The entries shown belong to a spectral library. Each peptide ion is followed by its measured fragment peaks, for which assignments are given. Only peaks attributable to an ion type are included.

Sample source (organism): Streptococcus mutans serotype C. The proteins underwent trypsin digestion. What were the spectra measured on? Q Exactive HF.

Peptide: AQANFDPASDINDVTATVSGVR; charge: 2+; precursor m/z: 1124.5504
BEGIN PEAKS
1601.815[100] y16
1433.721[26] y14
790.441[25] y8
1231.660[22] y12
1716.828[21] y17
889.507[18] y9
200.103[17] b2
1346.677[15] y13
1118.573[14] y11
618.357[8] y6
418.240[7] y4
448.183[6] int(ANFD)
271.140[6] b3
801.408[6] y16++
371.157[5] int(DPAS)
186.087[5] int(AN)
183.076[4] b2-NH3
END PEAKS
Assignment confidence: 99%